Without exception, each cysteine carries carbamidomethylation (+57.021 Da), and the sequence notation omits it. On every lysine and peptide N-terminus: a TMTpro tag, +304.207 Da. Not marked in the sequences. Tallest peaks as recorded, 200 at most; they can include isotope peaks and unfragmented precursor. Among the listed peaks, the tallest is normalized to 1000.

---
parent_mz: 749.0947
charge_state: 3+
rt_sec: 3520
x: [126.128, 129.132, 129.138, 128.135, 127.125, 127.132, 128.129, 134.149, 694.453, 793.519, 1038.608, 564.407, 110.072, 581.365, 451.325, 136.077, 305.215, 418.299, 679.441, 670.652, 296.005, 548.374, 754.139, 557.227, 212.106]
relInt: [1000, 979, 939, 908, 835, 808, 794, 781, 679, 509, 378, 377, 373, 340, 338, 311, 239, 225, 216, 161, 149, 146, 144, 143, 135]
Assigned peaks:
451.325: y1
564.407: y2
679.441: y3
418.299: b1
581.365: b2
694.453: b3
793.519: b4
1038.608: b6
110.072: immonium H
136.077: immonium Y
305.215: intact tag
126.128: tag reporter
127.125: tag reporter
127.132: tag reporter
128.129: tag reporter
128.135: tag reporter
129.132: tag reporter
129.138: tag reporter
134.149: tag reporter
Shortlist:
  IYIVMNYVEHDLK - firm, 99%
Molecular formula: C92[13C]14H167N19[15N]4O27S | Theoretical neutral mass: 2244.2474 Da | Intensity explained: 93% | Cleavages seen: 8 of 12 | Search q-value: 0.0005 | Source protein: Cyclin-dependent kinase 11B (Cdk11b, P24788) | Residues: 501-513 | Order not shown by the fragments: M5-N6, Y7-H10

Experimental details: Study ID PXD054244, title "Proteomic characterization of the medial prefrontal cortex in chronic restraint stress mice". The biological material was derived from Mus musculus. The sample: material: medial prefrontal cortex. The proteins underwent trypsin digestion. Run on Orbitrap Fusion Lumos.